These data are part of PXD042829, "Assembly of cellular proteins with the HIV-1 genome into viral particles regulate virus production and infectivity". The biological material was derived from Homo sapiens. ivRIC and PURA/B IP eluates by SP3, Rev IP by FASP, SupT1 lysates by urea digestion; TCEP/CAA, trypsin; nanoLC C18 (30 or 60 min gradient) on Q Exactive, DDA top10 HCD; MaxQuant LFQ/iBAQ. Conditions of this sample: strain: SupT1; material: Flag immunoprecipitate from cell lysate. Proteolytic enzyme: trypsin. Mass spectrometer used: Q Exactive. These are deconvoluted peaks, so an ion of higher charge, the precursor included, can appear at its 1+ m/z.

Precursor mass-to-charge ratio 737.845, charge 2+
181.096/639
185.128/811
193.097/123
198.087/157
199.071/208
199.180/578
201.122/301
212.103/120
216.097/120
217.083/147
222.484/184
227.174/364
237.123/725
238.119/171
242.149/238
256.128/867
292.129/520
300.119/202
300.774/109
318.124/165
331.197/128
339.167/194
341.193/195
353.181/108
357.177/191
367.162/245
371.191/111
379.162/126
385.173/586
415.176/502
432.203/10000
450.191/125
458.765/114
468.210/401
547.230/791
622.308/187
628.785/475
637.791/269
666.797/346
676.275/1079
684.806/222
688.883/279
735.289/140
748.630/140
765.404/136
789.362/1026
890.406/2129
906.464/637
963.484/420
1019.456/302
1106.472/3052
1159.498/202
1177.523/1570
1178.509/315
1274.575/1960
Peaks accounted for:
internal SE-H2O: 199.071
b2: 201.122
internal SE: 217.083
internal PAS-H2O: 238.119
internal PAS: 256.128
y2-NH3: 318.124
internal TPAS: 357.177
internal PASE: 385.173
y3-NH3: 415.176
y3: 432.203
y4: 547.230
y11-H2O(2+): 628.785
y11(2+): 637.791
y5: 676.275
y6: 789.362
y7: 890.406
y8: 1019.456
y9: 1106.472
y10-H2O: 1159.498
y10: 1177.523
y11: 1274.575
Peptide call: VTPASETLEDPC(cam)R
Estimated probability: 99%
Runners-up: -
Mods: carbamidomethylation on C12; Chemical formula: C60H99N17O24S; Protein match: Transforming acidic coiled-coil-containing protein 3 (TACC3, Q9Y6A5); Organism: Homo sapiens; Observed mass: 1473.675 Da; Order taken from the database: V1-T2, P11-R13